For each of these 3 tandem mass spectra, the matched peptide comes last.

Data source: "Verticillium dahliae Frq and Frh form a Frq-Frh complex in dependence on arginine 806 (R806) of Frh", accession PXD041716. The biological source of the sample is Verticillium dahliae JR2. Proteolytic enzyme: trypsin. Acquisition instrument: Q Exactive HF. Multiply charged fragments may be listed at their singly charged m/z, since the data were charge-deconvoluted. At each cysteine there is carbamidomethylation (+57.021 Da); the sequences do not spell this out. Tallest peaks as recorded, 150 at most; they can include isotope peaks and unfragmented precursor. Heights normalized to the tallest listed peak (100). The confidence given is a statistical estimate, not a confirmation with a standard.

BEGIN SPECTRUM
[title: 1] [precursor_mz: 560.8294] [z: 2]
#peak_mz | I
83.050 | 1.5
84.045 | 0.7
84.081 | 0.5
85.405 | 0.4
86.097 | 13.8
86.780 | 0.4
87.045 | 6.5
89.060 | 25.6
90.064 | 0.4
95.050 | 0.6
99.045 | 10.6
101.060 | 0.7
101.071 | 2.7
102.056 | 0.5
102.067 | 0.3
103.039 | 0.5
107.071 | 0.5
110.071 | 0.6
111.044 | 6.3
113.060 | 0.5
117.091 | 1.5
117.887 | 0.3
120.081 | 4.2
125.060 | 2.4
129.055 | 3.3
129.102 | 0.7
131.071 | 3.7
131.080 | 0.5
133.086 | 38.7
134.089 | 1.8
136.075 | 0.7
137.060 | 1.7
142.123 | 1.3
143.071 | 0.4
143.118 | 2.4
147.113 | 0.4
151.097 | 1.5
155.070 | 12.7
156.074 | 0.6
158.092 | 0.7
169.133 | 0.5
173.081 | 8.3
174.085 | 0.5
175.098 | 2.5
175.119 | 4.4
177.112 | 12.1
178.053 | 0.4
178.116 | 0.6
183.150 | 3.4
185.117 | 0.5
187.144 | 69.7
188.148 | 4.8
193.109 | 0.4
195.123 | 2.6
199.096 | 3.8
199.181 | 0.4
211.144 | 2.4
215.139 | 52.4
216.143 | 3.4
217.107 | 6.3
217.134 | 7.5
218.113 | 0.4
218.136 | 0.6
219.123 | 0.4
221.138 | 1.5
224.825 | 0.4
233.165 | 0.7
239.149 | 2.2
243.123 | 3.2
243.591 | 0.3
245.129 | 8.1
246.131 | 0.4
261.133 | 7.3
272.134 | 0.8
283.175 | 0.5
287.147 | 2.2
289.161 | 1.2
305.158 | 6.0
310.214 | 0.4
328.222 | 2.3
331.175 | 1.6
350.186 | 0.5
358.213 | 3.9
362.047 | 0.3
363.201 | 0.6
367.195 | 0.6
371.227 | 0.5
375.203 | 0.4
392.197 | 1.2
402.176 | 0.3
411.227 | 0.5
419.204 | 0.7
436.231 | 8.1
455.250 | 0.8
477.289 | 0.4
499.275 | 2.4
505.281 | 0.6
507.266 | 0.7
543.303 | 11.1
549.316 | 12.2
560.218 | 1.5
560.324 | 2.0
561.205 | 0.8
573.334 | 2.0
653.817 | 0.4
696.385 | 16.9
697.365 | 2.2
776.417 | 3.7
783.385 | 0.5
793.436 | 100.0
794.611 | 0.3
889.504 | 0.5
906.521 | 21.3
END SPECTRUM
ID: TILPFLFNR (99%)
Modifications: none
Measured neutral mass: 1119.644 Da
Ion assignments:
Imm-L/I	86.097
Imm-F	120.081
y1-NH3	158.092
y1	175.119
int LP-CO	183.150
a2	187.144
a2 isotope	188.148
int LP	211.144
b2	215.139
b2 isotope	216.143
int PF-CO	217.134
int PF-CO isotope	218.136
int PF	245.129
int PF isotope	246.131
y2-NH3	272.134
y2	289.161
b3-H2O	310.214
b3	328.222
int LPF	358.213
int LFN	375.203
y3-NH3	419.204
y3	436.231
int PFLF	505.281
y4	549.316
y5	696.385
y6-NH3	776.417
y6	793.436
y7	906.521

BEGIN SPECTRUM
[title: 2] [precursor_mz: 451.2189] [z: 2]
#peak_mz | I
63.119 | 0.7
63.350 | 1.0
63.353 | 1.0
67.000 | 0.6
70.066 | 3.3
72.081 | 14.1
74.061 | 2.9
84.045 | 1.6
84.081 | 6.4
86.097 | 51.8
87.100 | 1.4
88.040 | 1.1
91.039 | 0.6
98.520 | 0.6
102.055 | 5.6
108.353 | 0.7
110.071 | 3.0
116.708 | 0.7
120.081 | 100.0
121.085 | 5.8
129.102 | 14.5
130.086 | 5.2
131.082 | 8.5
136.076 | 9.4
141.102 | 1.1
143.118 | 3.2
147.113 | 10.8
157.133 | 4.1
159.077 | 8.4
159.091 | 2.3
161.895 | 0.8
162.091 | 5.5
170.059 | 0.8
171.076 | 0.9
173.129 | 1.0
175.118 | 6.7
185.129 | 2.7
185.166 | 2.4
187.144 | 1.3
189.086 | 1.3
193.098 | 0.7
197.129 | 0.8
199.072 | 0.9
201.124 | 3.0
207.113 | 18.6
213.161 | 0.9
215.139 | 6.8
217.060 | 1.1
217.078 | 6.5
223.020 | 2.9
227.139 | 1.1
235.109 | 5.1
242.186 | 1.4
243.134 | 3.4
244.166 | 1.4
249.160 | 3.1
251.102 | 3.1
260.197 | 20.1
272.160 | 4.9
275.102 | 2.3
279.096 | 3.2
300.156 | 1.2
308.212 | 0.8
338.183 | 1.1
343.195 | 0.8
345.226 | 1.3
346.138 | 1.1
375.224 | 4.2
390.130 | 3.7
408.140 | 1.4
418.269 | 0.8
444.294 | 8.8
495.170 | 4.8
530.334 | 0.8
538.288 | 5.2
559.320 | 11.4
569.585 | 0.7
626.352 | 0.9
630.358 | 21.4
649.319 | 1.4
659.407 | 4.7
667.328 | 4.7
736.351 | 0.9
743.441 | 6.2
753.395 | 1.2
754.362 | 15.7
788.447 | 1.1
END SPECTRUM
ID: FSEYDLK (99%)
Modifications: none
Measured neutral mass: 900.423 Da
Ion assignments:
Imm-E-H2O	84.045
Imm-K-NH3	84.081
Imm-L/I	86.097
Imm-L/I isotope	87.100
Imm-D	88.040
Imm-E	102.055
Imm-F	120.081
Imm-F isotope	121.085
y1-H2O	129.102
y1-NH3	130.086
Imm-Y	136.076
y1	147.113
a2	207.113
b2	235.109
y2-H2O	242.186
int YD-CO	251.102
y2	260.197
int YD	279.096
b3-H2O	346.138
y3	375.224
int EYD-H2O	390.130
int EYD	408.140
int SEYD	495.170
y4	538.288
y5-H2O	649.319
y5	667.328
y6-H2O	736.351
y6	754.362

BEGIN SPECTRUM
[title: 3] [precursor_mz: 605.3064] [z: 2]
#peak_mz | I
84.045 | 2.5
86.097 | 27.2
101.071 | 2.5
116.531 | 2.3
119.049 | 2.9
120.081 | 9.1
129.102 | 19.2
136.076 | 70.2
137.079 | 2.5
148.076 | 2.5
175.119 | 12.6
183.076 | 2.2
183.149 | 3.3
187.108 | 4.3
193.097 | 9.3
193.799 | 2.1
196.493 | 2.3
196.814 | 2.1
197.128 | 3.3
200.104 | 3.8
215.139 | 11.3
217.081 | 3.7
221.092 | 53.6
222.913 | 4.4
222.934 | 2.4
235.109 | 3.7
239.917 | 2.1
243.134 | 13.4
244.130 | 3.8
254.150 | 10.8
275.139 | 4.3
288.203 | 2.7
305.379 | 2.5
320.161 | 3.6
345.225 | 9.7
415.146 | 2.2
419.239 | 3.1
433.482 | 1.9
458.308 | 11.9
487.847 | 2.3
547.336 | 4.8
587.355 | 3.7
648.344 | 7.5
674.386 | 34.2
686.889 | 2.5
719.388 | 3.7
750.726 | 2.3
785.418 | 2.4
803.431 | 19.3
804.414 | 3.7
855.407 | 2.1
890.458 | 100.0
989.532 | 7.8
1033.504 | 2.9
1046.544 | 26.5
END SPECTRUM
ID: YGVSESEIGLR (99%)
Modifications: none
Measured neutral mass: 1208.598 Da
Ion assignments:
Imm-E-H2O	84.045
Imm-L/I	86.097
Imm-Y	136.076
Imm-Y isotope	137.079
y1	175.119
int VS	187.108
a2	193.097
int EI-CO	215.139
int SE	217.081
b2	221.092
int EI	243.134
int GVS	244.130
y2	288.203
b3	320.161
y3	345.225
y4	458.308
y5	587.355
y6	674.386
y7-H2O	785.418
y7	803.431
y8	890.458
y9	989.532
y10	1046.544